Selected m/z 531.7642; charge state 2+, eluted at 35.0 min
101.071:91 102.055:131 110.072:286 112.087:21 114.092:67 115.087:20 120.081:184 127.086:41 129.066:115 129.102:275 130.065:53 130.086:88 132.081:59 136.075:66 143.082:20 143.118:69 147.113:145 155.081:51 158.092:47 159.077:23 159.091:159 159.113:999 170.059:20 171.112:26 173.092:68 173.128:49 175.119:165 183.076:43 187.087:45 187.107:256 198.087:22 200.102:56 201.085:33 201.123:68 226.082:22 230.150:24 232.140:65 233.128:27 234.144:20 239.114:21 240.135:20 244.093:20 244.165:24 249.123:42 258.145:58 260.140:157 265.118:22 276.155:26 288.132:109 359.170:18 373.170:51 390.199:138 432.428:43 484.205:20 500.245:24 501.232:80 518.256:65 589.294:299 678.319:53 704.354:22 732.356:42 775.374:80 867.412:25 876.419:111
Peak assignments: 147.113 (y1), 276.155 (y2), 390.199 (y3), 518.256 (y4), 589.294 (y5), 775.374 (y6), 876.419 (y7), 187.107 (b2), 129.102 (y1-H2O), 130.086 (y1-NH3), 258.145 (y2-H2O), 373.170 (y3-NH3), 500.245 (y4-H2O), 501.232 (y4-NH3), 159.113 (a2), 173.128 (internal-VT-CO), 200.102 (internal-AQ), 201.123 (internal-VT), 226.082 (internal-NE-H2O), 244.093 (internal-NE), 260.140 (internal-TW-CO), 288.132 (internal-TW), 359.170 (internal-TWA), 101.071 (Imm-Q), 102.055 (Imm-E), 159.091 (Imm-W)
Proposed sequence: SVTWAQNEK
Chance of being right: 0.99
Elemental formula: C46H71N13O16 | Cleavages seen: 7 of 8 | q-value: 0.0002 | From protein: Metabotropic glutamate receptor 5 (Grm5, Q3UVX5) | Residues: 913-921 | Protein's organism: Mus musculus | Residues the ladder does not order: S1-V2

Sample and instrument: This sample is of Mus musculus origin. The sample: strain: C57BL/6J; material: hippocampus; time: 7 days after status epilepticus induction. Peptides were produced with trypsin as the protease. The peptides were measured on Q Exactive.